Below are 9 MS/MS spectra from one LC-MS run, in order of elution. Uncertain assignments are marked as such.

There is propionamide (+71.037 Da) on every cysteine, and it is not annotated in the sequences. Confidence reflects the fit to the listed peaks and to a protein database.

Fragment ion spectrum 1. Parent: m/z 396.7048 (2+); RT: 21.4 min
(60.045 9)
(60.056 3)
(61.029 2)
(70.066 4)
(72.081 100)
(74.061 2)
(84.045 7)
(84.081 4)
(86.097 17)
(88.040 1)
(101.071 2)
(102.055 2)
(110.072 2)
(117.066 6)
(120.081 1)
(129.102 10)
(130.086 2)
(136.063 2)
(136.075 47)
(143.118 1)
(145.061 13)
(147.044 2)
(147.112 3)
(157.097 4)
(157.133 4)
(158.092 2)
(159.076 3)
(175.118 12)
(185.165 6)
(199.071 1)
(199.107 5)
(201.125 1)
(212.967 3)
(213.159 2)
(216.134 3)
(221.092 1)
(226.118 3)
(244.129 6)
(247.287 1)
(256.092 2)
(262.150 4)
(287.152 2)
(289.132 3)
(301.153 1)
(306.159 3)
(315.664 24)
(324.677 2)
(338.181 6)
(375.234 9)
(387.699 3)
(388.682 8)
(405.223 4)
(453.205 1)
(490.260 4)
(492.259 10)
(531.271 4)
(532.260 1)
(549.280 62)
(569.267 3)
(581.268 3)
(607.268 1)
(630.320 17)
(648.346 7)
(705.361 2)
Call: SGVGSVMR (0.99)
Formula: C31H57N11O11S
Error: -1.2 ppm
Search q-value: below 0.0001
Identified fragments:
60.045: a(1)
72.081: imm. V
117.066: a(2)
129.102: GV-CO internal
145.061: b(2)
157.097: GV internal
158.092: y(1)-NH3
175.118: y(1)
216.134: a(3)
226.118: b(3)-H2O
244.129: b(3)
289.132: y(2)-NH3
301.153: b(4)
306.159: y(2)
324.677: y(6)(2+)
387.699: parent-H2O(2+)
405.223: y(3)
492.259: y(4)
531.271: y(5)-H2O
549.280: y(5)
648.346: y(6)

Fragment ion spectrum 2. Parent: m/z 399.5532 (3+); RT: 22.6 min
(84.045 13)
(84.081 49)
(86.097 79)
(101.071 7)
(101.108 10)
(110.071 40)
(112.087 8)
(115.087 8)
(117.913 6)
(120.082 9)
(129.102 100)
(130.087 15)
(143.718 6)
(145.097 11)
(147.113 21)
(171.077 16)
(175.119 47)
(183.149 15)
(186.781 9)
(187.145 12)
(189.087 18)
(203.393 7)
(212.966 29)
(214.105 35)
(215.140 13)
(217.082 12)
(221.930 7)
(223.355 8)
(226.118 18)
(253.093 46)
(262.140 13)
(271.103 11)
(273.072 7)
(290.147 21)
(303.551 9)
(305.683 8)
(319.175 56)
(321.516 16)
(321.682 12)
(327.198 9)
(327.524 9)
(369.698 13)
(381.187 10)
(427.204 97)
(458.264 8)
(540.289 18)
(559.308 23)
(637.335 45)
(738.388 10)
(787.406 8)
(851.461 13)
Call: KKAMTVAEYR (0.60)
Identified fragments:
84.045: imm. E-H2O
84.081: imm. K-NH3
101.108: a(1)
112.087: imm. R-NH3
129.102: b(2)(2+)
175.119: y(1)
319.175: y(5)(2+)
321.682: b(6)-NH3(2+)
369.698: y(6)(2+)
637.335: y(5)
738.388: y(6)

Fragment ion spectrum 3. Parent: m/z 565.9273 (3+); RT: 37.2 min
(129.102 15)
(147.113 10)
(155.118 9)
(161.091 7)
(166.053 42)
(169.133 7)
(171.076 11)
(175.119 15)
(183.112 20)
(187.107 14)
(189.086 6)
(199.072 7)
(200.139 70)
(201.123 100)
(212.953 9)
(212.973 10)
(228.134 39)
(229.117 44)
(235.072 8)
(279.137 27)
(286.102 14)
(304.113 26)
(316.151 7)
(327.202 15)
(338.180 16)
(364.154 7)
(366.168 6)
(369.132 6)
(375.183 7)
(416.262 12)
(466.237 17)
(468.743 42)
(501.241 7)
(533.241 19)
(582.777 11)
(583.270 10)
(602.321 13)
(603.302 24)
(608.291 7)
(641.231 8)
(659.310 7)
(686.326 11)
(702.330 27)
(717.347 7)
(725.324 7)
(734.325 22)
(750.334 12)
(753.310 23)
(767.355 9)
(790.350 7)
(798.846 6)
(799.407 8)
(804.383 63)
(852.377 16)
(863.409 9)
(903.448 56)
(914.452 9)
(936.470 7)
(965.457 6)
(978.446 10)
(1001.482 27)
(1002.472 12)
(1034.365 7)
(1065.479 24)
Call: VESTDVSDLM(+15.99)HQYR (0.99)
Formula: C70H110N20O27S
Error: +1.8 ppm
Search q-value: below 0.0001
Identified fragments:
175.119: y(1)
201.123: a(2)
229.117: b(2)
286.102: STD-H2O internal
304.113: STD internal
316.151: b(3)
338.180: y(2)
466.237: y(3)
501.241: y(8)-CH4SO(2+)
533.241: y(8)(2+)
582.777: y(9)(2+)
603.302: y(4)
702.330: y(12)-CH4SO(2+)
725.324: y(12)-H2O(2+)
734.325: y(12)(2+)
750.334: y(5)
790.350: y(13)-NH3(2+)
798.846: y(13)(2+)
863.409: y(6)
914.452: y(7)-CH4SO
978.446: y(7)
1001.482: y(8)-CH4SO
1065.479: y(8)
Further peaks fit a co-eluting peptide: NLVSDADIQR [z=2] - b(2) 228.134, b(3) 327.202, y(3) 416.262, y(5) 602.321, y(6) 717.347, y(7) 804.383, y(8) 903.448

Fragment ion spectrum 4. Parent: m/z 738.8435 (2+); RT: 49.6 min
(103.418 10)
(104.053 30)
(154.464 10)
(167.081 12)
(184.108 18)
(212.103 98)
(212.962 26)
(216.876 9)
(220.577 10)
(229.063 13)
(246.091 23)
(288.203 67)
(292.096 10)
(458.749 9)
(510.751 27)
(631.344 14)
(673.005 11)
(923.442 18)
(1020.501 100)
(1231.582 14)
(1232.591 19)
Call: MNPNPYEEVDLR (0.90)
Formula: C63H97N17O22S
Error: +0.7 ppm
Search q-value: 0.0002
Identified fragments:
104.053: imm. M
184.108: NP-CO internal
212.103: NP internal
229.063: b(2)-NH3
246.091: b(2)
288.203: y(2)
510.751: y(8)(2+)
631.344: y(5)
923.442: y(7)
1020.501: y(8)
1231.582: y(10)
1232.591: y(10) iso1

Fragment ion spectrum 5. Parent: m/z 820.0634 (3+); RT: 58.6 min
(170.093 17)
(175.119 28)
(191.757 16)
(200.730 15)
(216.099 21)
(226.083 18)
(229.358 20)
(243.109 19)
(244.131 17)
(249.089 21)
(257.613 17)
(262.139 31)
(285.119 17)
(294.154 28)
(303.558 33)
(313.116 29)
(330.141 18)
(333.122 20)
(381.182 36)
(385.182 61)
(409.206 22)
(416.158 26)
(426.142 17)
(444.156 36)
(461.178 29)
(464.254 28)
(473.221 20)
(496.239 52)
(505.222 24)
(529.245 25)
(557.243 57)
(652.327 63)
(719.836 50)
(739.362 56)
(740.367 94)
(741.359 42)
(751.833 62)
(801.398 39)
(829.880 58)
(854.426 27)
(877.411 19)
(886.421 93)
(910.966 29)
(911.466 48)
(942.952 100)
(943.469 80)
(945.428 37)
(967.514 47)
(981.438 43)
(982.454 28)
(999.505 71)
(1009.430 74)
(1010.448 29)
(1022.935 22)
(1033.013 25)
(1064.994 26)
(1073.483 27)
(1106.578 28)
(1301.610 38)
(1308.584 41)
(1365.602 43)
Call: AGSNMLLIGVHGPTTPCEEVSM(+15.99)K (0.99)
Formula: C103H172N28O35S3
Error: -0.7 ppm
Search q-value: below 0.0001
Identified fragments:
216.099: b(3)
294.154: y(2)
313.116: b(4)-NH3
330.141: b(4)
333.122: SNM internal
381.182: y(3)
444.156: b(5)-NH3
461.178: b(5)
473.221: y(8)-CH4SO(2+)
505.222: y(8)(2+)
557.243: b(6)-NH3
719.836: y(13)-CH4SO(2+)
751.833: y(13)(2+)
829.880: y(15)(2+)
854.426: y(16)-CH4SO(2+)
877.411: y(16)-H2O(2+)
886.421: y(16)(2+)
910.966: y(17)-CH4SO(2+)
911.466: y(17)-CH4SO(2+) iso1
942.952: y(17)(2+)
945.428: y(8)-CH4SO
999.505: y(18)(2+)
1009.430: y(8)
1301.610: y(12)-CH4SO
1308.584: y(11)
1365.602: y(12)

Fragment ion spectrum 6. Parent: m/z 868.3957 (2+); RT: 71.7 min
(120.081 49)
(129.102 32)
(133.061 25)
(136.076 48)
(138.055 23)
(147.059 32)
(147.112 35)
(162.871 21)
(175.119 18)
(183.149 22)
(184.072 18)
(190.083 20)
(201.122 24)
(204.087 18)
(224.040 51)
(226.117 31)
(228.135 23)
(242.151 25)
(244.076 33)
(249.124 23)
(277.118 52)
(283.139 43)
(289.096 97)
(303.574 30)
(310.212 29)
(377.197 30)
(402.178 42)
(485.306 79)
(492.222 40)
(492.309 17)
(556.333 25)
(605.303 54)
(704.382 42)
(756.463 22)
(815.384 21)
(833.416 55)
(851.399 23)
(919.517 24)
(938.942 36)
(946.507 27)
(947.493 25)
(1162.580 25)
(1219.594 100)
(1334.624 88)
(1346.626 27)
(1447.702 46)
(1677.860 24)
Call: CNLDGSELEVIDAMR (0.90)
Formula: C70H118N20O27S2
Error: -8.5 ppm
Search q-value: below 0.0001
Identified fragments:
147.059: a(1)
175.119: y(1)
228.135: NL internal
289.096: b(2)
377.197: y(3)
402.178: b(3)
492.222: y(4)
605.303: y(5)
704.382: y(6)
833.416: y(7)
946.507: y(8)
1162.580: y(10)
1219.594: y(11)
1334.624: y(12)
1447.702: y(13)

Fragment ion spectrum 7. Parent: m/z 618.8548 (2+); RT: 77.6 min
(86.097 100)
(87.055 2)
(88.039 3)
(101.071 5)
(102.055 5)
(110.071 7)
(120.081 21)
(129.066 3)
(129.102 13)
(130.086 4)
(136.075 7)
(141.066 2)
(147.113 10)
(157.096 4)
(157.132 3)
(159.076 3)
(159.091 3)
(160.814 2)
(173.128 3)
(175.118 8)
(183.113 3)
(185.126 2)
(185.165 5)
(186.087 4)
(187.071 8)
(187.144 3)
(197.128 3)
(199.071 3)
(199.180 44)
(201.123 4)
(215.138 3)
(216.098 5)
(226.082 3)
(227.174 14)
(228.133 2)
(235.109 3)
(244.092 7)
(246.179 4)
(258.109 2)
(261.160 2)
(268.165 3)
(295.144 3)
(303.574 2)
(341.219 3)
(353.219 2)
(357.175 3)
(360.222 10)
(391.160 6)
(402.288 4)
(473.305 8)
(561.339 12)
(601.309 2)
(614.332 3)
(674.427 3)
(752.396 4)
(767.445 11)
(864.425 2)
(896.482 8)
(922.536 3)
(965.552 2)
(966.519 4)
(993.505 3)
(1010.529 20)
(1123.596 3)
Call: LLNEFFLNVK (0.99)
Formula: C60H93N13O15
Error: +2.9 ppm
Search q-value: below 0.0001
Identified fragments:
86.097: imm. L/I
87.055: imm. N
102.055: imm. E
120.081: imm. F
129.102: y(1)-H2O
130.086: y(1)-NH3
147.113: y(1)
199.180: a(2)
216.098: NE-CO internal
226.082: NE-H2O internal
227.174: b(2)
228.133: LN internal
244.092: NE internal
246.179: y(2)
261.160: FL internal
295.144: FF internal
341.219: b(3)
357.175: LNE internal
360.222: y(3)
391.160: NEF internal
473.305: y(4)
767.445: y(6)
896.482: y(7)
993.505: y(8)-NH3
1010.529: y(8)
1123.596: y(9)

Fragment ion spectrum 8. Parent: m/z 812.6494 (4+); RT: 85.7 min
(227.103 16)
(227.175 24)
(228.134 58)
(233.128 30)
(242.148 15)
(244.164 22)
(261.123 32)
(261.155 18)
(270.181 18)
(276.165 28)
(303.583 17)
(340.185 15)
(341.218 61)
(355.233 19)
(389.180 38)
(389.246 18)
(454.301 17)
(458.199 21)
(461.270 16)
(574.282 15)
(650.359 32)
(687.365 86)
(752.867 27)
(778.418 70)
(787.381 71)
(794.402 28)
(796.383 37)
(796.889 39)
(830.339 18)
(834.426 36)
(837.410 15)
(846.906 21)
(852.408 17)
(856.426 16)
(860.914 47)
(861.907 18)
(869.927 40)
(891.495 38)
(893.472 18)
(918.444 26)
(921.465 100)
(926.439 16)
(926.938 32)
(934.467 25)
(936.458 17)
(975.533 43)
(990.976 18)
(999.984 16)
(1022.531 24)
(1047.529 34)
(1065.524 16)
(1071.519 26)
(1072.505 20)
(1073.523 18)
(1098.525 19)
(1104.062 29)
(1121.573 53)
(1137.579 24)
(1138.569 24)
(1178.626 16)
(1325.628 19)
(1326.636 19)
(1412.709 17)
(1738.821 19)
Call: FNVLHWHIVDDQSFPYQSISFPELSNK (0.99)
Formula: C152H215N37O43
Error: -2.8 ppm
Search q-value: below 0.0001
Identified fragments:
261.155: y(2)
340.185: PEL internal
389.180: PYQ internal
461.270: y(4)
574.282: LHWH internal
687.365: y(6)
752.867: b(12)(2+)
787.381: b(13)-H2O(2+)
796.383: b(13)(2+)
796.889: b(13)(2+) iso1
834.426: y(7)
860.914: b(14)-H2O(2+)
918.444: b(15)(2+)
921.465: y(8)
934.467: b(7)
936.458: y(16)(2+)
990.976: b(16)-H2O(2+)
999.984: b(16)(2+)
1098.525: b(18)-H2O(2+)
1121.573: y(10)
1412.709: y(12)
1738.821: b(14)

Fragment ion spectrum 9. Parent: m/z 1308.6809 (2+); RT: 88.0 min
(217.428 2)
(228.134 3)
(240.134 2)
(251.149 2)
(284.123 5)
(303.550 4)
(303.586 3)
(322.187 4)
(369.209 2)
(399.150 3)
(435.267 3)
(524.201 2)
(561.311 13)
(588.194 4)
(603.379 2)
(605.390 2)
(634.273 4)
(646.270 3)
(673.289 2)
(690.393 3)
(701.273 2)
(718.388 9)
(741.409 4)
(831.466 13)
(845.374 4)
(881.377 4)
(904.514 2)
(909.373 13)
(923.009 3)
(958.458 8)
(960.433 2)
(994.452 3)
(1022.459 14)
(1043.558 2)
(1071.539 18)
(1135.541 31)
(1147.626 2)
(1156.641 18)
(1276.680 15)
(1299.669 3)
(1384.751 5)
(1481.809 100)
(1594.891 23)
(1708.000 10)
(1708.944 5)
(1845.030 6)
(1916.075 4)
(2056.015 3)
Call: (+42.01)-M(+15.99)DPEGLAHLLPPATLAALADSWLR (0.90)
Formula: C118H186N30O35S
Error: +2.1 ppm
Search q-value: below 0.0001
Identified fragments:
251.149: HL internal
284.123: PEG internal
322.187: LAH internal
399.150: DPEG internal
435.267: LAHL internal
561.311: y(4)
588.194: b(5)
701.273: b(6)
741.409: y(14)(2+)
845.374: b(8)-CH4SO
881.377: a(8)
909.373: b(8)
923.009: y(17)(2+)
958.458: b(9)-CH4SO
1022.459: b(9)
1071.539: b(10)-CH4SO
1135.541: b(10)
1147.626: y(22)-H2O(2+)
1156.641: y(22)(2+)
1276.680: parent-CH4SO(2+)
1299.669: parent-H2O(2+)
1384.751: y(13)
1481.809: y(14)
1594.891: y(15)
1845.030: y(17)
1916.075: y(18)
2056.015: b(20)

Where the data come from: Derived from Bos taurus. Recorded for this sample: strain: German Holstein; material: kidney cortex and medulla; medium: total mixed ration, 15% crude protein. Digestion of the proteins employed trypsin. The measurements were made on Q Exactive HF.